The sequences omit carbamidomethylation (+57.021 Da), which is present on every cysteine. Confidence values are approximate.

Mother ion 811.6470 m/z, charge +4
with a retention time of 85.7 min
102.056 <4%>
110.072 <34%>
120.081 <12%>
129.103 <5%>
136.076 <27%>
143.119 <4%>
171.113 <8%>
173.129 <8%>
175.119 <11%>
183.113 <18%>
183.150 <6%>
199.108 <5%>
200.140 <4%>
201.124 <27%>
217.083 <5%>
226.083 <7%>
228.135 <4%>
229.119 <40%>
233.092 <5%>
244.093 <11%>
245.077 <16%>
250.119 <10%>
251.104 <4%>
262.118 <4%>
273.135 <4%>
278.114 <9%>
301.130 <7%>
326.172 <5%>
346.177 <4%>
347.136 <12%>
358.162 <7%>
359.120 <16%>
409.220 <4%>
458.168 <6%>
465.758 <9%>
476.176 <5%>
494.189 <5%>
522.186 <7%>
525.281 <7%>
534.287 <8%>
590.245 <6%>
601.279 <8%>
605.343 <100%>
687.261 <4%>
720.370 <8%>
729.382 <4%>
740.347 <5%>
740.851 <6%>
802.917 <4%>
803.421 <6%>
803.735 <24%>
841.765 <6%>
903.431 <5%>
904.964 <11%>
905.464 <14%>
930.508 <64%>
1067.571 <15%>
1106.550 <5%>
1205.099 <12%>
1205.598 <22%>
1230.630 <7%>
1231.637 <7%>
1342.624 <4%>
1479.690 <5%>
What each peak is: y1 at 175.12, y3 at 409.22, y5 at 605.34, y6 at 720.37, y8 at 930.51, y8++ at 465.76, y9 at 1067.57, y9++ at 534.29, y10 at 1230.63, y12++ at 729.38, y13++ at 802.92, y15++ at 904.96, y19++ at 1205.10, y19+++ at 803.74, b2 at 229.12, b3 at 358.16, y9-H2O++ at 525.28, a2 at 201.12, internal-VA-CO at 143.12, internal-VA at 171.11, internal-PT at 199.11, internal-NI-CO at 200.14, internal-DE-CO at 217.08, internal-EN-H2O at 226.08, internal-NI at 228.14, internal-YS-H2O at 233.09, internal-EN at 244.09, internal-DE at 245.08, internal-NY-CO at 250.12, internal-YS at 251.10, internal-FN at 262.12, internal-YH-CO at 273.14, internal-NY at 278.11, internal-YH at 301.13, internal-PLD at 326.17, internal-DEN at 359.12, internal-ENYS at 494.19, internal-DENY at 522.19, internal-PTCK[GG] at 601.28, Imm-E at 102.06, Imm-H at 110.07, Imm-F at 120.08, Imm-Y at 136.08, y13++ iso1 at 803.42, y15++ iso1 at 905.46, y19++ iso1 at 1205.60, y10 iso1 at 1231.64
Candidates, best first:
- IDENYSLPTCK[GG]GFFNIYHPLDPVAYR (confident)
Modified residues: a diglycine remnant of ubiquitin on K11
Calculated monoisotopic mass: 3242.5495 Da
Mass error: +2.9 ppm
Matched intensity: 86%
Protein: SEC23-interacting protein (SEC23IP, Q9Y6Y8)
Location: 805-830
Organism: Homo sapiens
Order taken from the database: I1-D2, N4-L7, P8-K11, G12-F13, N15-I16, P19-L20, P22-V23, A24-Y25

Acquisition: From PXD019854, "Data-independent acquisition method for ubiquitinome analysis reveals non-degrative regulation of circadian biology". The sample was sourced from Homo sapiens. The sample: strain: U2OS; material: cells; treatment: MG132 (proteasome inhibitor); dose: 10 µM; time: 4 h; medium: DMEM with 10% fetal bovine serum; extract: diGly (K-ε-GG) antibody enrichment; fraction: pool P1. Protease for the digest: trypsin. Spectra were acquired by HCD fragmentation; the instrument was Q Exactive.